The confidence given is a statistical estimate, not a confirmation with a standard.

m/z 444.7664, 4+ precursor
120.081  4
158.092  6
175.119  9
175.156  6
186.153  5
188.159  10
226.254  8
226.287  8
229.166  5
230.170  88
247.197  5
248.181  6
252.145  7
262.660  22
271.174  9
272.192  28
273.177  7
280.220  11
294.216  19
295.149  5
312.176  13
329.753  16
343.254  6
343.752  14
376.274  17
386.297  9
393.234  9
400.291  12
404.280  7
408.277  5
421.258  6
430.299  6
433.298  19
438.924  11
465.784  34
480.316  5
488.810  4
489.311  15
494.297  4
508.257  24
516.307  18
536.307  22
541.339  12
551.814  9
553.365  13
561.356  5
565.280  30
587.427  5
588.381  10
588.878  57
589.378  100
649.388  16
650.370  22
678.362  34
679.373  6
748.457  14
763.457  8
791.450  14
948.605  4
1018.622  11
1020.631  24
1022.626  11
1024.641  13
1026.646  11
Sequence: (tmt)-K(tmt)LDDTPSGAGK(tmt) (confidence 90%)
PTMs: a TMT 6/10/11-plex tag on the N-terminus, a TMT 6/10/11-plex tag on K1 and a TMT 6/10/11-plex tag on K11; Chemical formula: C69[13C]12H137N16[15N]3O24; Explained intensity: 21%; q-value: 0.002; Protein match: Chromobox protein homolog 8 (CBX8, Q9HC52); Taxon: Homo sapiens; Neutral mass: 1775.036 Da; Order not fixed by the main ion series: L2-D3, P6-S7, G8-A9
Ion assignments: 230.170 (cleaved tag); 294.216 (b_1++); 376.274 (y_1); 408.277 (b_3++); 433.298 (y_2); 465.784 (b_4++); 516.307 (b_5++); 561.356 (y_4); 587.427 (b_1)

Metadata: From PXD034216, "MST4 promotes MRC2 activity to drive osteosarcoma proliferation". The sample was obtained from Homo sapiens. Sample conditions: strain: SaOS-2; material: osteosarcoma cells; tmt mix: MST4 overexpression and empty vector control, three replicates each. The proteins were cleaved with trypsin. Measured on Orbitrap Fusion (HCD).